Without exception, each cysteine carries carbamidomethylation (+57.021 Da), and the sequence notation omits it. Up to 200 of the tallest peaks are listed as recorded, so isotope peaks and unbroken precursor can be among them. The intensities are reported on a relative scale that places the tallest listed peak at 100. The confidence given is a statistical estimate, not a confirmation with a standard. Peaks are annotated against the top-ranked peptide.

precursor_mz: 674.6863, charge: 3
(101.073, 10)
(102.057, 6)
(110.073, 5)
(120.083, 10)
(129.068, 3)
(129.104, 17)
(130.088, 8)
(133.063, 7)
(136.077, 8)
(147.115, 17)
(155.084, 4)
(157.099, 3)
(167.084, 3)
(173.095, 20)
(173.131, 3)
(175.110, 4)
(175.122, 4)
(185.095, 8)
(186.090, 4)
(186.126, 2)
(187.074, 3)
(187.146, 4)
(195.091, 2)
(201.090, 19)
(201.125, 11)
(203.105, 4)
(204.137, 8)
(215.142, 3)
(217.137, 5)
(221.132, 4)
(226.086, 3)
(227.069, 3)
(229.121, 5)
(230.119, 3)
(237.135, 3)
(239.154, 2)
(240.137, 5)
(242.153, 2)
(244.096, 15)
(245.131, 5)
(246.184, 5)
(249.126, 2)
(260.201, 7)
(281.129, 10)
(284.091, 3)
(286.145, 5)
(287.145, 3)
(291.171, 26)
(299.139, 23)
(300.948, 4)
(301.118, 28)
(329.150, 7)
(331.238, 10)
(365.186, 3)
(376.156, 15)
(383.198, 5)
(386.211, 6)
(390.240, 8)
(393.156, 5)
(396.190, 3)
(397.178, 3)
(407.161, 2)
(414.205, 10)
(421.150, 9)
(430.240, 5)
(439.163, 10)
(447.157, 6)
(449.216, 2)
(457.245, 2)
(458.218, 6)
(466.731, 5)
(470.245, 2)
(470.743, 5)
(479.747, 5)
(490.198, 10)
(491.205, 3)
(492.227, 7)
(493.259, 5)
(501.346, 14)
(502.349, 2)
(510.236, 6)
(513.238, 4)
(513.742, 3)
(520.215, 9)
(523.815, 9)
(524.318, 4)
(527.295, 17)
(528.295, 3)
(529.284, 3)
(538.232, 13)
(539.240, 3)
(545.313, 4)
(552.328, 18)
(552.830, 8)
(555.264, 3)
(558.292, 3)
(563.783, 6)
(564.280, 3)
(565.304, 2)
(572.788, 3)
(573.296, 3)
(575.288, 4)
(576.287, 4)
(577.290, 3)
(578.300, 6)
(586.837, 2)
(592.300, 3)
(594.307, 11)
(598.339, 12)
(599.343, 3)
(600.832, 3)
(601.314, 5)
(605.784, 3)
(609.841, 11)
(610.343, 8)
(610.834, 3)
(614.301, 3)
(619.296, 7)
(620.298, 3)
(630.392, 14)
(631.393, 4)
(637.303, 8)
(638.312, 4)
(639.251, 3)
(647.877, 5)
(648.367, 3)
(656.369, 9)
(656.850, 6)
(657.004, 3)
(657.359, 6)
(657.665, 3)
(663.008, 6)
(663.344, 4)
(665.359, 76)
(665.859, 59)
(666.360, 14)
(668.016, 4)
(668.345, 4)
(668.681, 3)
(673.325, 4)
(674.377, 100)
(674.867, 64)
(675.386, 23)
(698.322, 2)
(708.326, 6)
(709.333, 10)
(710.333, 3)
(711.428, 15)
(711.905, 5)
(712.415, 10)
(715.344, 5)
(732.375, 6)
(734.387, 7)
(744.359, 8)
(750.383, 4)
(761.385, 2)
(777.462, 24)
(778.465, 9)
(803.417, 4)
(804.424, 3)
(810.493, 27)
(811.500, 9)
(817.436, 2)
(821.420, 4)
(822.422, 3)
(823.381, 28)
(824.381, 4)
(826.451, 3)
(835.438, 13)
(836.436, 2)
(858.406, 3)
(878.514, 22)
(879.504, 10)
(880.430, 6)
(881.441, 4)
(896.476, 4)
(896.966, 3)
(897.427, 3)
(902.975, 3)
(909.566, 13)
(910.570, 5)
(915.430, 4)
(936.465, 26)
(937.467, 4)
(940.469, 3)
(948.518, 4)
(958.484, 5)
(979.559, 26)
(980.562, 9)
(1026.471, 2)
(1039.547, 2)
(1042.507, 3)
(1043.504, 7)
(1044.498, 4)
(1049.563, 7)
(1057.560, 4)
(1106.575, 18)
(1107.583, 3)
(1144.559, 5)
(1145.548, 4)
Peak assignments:
y1 +K 147.115
y2 +L 260.201
y3 +A 331.238
y5 +GL 501.346
y6 +E 630.392
y7 +F 777.462
y8 +T 878.514
y9 +T 979.559
y16+++ 565.304
b2 +AE 201.090
b3 +Q 329.150
b4 +K 457.245
b5 +T 558.292
b7 +DA 744.359
b8 +N 858.406
b9 +G 915.430
b9++ 458.218
y1-H2O 129.104
y1-NH3 130.088
y10-H2O++ 545.313
y17-NH3++ 902.975
b9-H2O++ 449.216
b10-NH3 1026.471
b10-H2O++ 513.238
a2 173.095
int(GLA) 242.153
int(DAN) 301.118
int(EQK) 386.211
imm Q 101.073
imm E 102.057
imm F 120.083
y5 13C 502.349
b10-H2O++ 13C 513.742
y6 13C 631.393
y7 13C 778.465
y9 13C 980.562
Sequence: AEQKTDANGQTTFEGLALK (prob. 0.99)
Elemental formula: C86H140N24O32
Monoisotopic mass: 2021.0065 Da
Precursor mass error: +15.1 ppm
Backbone bonds with an ion: 15 of 18
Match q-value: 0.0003
Protein match: Peptidase (CNY62_04240, A0A1D2LLK9)
Neutral mass: 2021.037 Da
Residues the ladder does not order: A1-E2, D6-A7, G15-L16

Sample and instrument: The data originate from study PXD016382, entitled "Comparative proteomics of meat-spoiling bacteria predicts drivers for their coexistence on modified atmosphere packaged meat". Proteins were digested with trypsin. Fragmentation: HCD; instrument: Q Exactive HF-X.